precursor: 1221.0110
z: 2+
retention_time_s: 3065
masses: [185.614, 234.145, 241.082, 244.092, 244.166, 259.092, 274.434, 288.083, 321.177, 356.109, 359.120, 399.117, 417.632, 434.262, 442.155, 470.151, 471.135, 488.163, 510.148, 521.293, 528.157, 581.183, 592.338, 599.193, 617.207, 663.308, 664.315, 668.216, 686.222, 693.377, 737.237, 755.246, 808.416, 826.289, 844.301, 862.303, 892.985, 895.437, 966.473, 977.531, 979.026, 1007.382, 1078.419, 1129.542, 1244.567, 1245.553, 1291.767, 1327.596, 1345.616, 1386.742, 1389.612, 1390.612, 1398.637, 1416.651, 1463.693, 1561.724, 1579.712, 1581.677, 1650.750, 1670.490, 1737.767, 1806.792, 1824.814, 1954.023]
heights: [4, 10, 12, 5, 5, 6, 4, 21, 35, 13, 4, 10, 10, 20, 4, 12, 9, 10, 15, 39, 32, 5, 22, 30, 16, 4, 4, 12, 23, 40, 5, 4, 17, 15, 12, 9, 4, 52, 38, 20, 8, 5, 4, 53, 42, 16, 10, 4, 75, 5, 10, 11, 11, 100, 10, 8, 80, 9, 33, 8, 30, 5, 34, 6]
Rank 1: EEDDGASSAYATDYASDTASLSSK
Match probability: 0.99
Cleavages seen: 16 of 23; Protein match: Stretchin-Mlck, isoform R (Strn-Mlck, A1ZA73); Taxon: Drosophila melanogaster; Residues the ladder does not order: D3-A6, S16-D17, T18-A19, S23-K24
Annotated peaks: y14 at 1416.651; y15 at 1579.712; y13 at 1345.616; y11 at 1129.542; y9 at 895.437; y12 at 1244.567; y7 at 693.377; y5 at 521.293; y10 at 966.473; y3 at 321.177; y18 at 1824.814; y16 at 1650.750; b5-H2O at 528.157; b6-H2O at 599.193; y17 at 1737.767; b7-H2O at 686.222; int(DDG) at 288.083; y4 at 434.262; b6 at 617.207; b3-H2O at 356.109; b2-H2O at 241.082; b9-H2O at 844.301; y14-H2O at 1398.637; y2 at 234.145; b9 at 862.303; b4-H2O at 471.135; b2 at 259.092; y18-H2O at 1806.792; int(DGA) at 244.092; int(DDGA) at 359.120; y13-H2O at 1327.596

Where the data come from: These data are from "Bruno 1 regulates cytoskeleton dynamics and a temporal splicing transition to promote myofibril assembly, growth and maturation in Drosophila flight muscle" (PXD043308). Species sampled: Drosophila melanogaster. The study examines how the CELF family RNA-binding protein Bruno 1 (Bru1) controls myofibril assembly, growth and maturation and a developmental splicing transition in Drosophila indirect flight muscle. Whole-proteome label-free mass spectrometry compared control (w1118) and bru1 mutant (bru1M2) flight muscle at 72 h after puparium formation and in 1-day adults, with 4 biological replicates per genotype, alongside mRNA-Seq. The peptides result from digestion with trypsin. Acquired on Q Exactive HF with HCD.